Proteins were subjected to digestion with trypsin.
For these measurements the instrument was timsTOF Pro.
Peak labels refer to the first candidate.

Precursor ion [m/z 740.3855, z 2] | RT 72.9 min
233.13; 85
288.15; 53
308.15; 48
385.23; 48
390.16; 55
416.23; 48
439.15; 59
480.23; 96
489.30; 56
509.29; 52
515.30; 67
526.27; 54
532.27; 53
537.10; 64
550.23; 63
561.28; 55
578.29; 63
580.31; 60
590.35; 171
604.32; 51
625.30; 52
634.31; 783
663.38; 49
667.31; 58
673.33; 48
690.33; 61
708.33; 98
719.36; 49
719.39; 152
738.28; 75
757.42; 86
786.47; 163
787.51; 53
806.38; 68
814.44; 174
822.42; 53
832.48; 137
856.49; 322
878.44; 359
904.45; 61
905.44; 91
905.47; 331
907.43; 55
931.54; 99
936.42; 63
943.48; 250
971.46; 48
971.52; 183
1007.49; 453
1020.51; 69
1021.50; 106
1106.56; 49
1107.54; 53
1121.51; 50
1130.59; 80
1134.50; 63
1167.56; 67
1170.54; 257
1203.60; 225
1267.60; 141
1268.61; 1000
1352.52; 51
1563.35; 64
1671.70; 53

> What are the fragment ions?
y(3) at 480.23, y(5) at 708.33, y(7) at 878.44, y(8) at 1007.49, y(9) at 1170.54, y(10) at 1267.60, y(10)(2+) at 634.31, y(3)-CH4SO at 416.23, y(4)-CH4SO at 515.30, y(5)-H2O at 690.33, y(6)-CH4SO at 757.42, y(9)-CH4SO at 1106.56, y(10)-CH4SO at 1203.60, y(10)-H2O(2+) at 625.30

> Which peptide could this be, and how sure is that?
#1 VIPYEGLEVM[Oxidation]WK, firm

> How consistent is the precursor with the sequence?
From the calculated m/z, 740.3812, an error of +5.7 ppm follows.

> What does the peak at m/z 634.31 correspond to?
m/z 634.31 is assigned as y(10)(2+), that is, the last 10 residues (PYEGLEVMWK), charge 2+.